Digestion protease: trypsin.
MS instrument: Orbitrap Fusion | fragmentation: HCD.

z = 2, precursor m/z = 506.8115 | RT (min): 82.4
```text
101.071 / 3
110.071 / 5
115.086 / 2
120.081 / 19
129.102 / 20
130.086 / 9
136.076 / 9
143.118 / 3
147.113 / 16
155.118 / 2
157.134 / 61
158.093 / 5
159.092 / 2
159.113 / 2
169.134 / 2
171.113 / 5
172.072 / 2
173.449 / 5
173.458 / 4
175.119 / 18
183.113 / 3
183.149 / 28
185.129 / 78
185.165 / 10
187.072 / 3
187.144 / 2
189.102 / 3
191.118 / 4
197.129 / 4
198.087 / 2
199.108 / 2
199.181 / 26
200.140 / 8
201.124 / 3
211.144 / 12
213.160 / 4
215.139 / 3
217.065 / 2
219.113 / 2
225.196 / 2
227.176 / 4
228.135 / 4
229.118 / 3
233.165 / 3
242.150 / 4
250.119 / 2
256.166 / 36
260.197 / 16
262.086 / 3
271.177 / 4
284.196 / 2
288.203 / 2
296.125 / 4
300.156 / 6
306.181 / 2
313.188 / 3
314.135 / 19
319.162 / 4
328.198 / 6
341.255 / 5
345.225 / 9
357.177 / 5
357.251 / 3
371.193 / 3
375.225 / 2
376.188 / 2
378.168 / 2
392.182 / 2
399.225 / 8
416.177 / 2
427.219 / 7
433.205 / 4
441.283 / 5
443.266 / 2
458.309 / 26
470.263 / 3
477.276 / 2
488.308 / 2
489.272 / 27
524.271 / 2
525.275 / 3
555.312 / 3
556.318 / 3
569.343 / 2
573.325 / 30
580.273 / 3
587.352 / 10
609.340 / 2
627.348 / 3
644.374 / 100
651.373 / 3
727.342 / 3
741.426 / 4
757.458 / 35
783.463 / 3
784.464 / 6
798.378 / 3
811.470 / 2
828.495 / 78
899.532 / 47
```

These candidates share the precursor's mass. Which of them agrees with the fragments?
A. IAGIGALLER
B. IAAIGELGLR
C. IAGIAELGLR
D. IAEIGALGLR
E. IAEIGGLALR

(B)

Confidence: 0.99
Ions assigned:
143.118  IG-CO internal
157.134  a2
158.093  y1-NH3
171.113  IG internal
175.119  y1
185.129  b2
187.072  GE internal
242.150  AIG internal
256.166  b3
271.177  y2-NH3
284.196  LGL internal
288.203  y2
300.156  IGE internal
313.188  AAIG internal
328.198  y3-NH3
345.225  y3
357.177  GELG internal
371.193  AIGE internal
441.283  y4-NH3
458.309  y4
555.312  b6
569.343  y5-H2O
587.352  y5
627.348  y6-NH3
644.374  y6
757.458  y7
811.470  y8-NH3
828.495  y8
899.532  y9